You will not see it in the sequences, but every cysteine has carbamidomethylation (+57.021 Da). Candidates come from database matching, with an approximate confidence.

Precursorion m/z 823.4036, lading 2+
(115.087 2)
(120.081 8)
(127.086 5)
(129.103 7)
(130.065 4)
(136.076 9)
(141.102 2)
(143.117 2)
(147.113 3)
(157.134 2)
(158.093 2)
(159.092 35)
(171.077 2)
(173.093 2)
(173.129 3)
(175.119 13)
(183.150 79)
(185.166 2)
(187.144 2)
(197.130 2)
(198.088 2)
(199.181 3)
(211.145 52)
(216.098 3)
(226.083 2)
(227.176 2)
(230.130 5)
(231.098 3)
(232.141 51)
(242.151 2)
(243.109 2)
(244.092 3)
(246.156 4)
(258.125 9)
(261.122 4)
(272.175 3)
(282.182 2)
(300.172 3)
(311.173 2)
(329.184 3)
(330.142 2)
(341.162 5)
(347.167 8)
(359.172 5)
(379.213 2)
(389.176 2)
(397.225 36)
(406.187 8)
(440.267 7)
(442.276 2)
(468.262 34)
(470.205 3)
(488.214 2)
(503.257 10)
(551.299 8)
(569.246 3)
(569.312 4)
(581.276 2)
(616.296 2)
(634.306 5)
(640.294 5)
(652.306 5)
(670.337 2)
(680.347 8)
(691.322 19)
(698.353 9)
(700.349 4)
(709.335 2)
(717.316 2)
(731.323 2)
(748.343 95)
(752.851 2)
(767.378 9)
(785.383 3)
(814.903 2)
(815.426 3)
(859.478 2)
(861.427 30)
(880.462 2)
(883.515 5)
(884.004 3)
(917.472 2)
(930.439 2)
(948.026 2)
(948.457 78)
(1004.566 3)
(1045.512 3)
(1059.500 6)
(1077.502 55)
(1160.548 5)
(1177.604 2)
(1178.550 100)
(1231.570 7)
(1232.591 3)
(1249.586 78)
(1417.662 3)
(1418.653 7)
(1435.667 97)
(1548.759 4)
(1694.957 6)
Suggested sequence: PIWATESIGGMGVDGR, high, 99%
Molecular formula: C71H112N20O23S
Calculated mass: 1644.7930 Da
Backbone bonds with an ion: 13 of 15
Peak identities:
* 158.09 = y1-NH3
* 159.09 = Imm-W
* 173.09 = int AT
* 175.12 = y1
* 183.15 = a2
* 211.15 = b2
* 230.13 = int WA-CO
* 231.10 = int TE
* 232.14 = y2
* 258.13 = int WA
* 272.18 = int IW-CO
* 300.17 = int IW
* 330.14 = y3-NH3
* 341.16 = int WAT-H2O
* 347.17 = y3
* 359.17 = int WAT
* 379.21 = b3-H2O
* 397.23 = b3
* 440.27 = a4
* 468.26 = b4
* 488.21 = int WATE
* 503.26 = y5
* 551.30 = b5-H2O
* 569.31 = b5
* 680.35 = b6-H2O
* 691.32 = y7
* 698.35 = b6
* 709.34 = y14-H2O++
* 731.32 = y8-NH3
* 748.34 = y8
* 767.38 = b7-H2O
* 785.38 = b7
* 861.43 = y9
* 880.46 = b8-H2O
* 948.46 = y10
* 1059.50 = y11-H2O
* 1077.50 = y11
* 1160.55 = y12-H2O
* 1178.55 = y12
* 1231.57 = y13-H2O
* 1249.59 = y13
* 1417.66 = y14-H2O
* 1418.65 = y14-NH3
* 1435.67 = y14
* 1548.76 = y15

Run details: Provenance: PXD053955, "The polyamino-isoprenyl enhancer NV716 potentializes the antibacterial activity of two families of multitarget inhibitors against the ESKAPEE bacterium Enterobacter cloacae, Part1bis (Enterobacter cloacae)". This sample is of Enterobacter cloacae origin. Experimental condition: strain: ATCC 23355; material: cell lysate; extract: streptavidin enrichment of click-labelled proteins. The proteins had been digested by trypsin. Acquisition was done on Q Exactive Plus. The software merged each recognised isotope cluster into one peak at charge 1.